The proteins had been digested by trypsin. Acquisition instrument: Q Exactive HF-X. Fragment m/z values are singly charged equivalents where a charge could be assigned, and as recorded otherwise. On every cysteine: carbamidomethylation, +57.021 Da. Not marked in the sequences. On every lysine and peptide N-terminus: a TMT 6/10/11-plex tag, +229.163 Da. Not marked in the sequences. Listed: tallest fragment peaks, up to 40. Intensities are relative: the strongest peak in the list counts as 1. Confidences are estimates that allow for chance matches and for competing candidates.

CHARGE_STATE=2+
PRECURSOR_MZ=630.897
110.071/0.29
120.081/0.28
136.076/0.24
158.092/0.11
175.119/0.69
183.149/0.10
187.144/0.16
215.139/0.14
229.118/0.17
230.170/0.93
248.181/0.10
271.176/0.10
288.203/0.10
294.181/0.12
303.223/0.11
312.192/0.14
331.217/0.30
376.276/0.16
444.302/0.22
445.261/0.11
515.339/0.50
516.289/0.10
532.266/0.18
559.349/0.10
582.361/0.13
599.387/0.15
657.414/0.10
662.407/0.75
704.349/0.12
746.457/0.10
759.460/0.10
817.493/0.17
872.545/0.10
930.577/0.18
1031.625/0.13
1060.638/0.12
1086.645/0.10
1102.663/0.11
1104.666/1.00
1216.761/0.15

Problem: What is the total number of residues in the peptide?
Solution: Residue count: 9.

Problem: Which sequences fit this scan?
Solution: TLAFPLTIR
Est. probability: 0.99
Runners-up: none

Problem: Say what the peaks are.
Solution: imm F (120.081), y1-NH3+ (158.092), y1+ (175.119), internal LT-CO (187.144), internal LT (215.139), tag ion (230.170), y2-NH3+ (271.176), y2+ (288.203), internal PLT-H2O (294.181), a1+ (303.223), internal PLT (312.192), b1+ (331.217), b2+ (444.302), b3+ (515.339), y5-NH3+ (582.361), y5+ (599.387), b4+ (662.407), y6+ (746.457), b5+ (759.460), y7+ (817.493), b6+ (872.545), y8+ (930.577)

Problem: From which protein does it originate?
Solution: Endothelial protein C receptor (PROCR, Q9UNN8), residues 105 to 113.

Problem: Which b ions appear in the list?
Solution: b1, b2, b3, b4, b5 and b6.